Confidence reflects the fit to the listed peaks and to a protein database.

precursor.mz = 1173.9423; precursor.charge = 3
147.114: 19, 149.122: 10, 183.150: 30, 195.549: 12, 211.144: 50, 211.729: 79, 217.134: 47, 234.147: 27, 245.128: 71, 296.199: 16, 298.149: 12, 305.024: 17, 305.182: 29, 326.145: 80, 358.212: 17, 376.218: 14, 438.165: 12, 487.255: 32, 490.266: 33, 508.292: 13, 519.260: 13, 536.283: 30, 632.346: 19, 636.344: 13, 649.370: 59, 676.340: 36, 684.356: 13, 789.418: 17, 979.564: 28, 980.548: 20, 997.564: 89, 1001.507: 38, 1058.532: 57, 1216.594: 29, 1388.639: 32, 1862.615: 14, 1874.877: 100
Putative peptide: ITVSNGVLNVPNNPIIPFIEGDGTGPDIWNAASK (fairly confident, 90%)
PTMs: none | Formula: C158H247N41O50 | Monoisotopic mass: 3518.8045 Da | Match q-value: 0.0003 | Protein match: Isocitrate dehydrogenase [NADP] (icd, P39126) | Residues: 7-40 | Measured neutral mass: 3518.805 Da | Residues the ladder does not order: I1-V10, P11-I16, P17-E20, G21-D22, G23-T24, P26-D27
Annotated peaks:
147.114 y1
183.150 int. PI-CO
211.144 int. PI
217.134 int. PF-CO
234.147 y2
245.128 int. PF
296.199 b3-H2O
305.182 y3
326.145 int. PNN
358.212 y4-H2O
376.218 y4
487.255 int. PFIE
490.266 y5
536.283 int. PNNPI
649.370 int. PNNPII
676.340 y6
789.418 y7
979.564 b10-H2O
980.548 b10-NH3
997.564 b10
1001.507 y9
1058.532 y10
1216.594 y12
1388.639 y14
1874.877 y18

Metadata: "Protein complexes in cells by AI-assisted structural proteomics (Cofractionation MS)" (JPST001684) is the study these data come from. The biological material was derived from Bacillus subtilis subsp. subtilis str. 168. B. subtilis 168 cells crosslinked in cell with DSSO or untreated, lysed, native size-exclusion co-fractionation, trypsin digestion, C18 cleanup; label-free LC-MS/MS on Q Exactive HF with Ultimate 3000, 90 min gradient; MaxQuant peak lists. Experimental condition: strain: 168. The enzyme used for digestion was trypsin.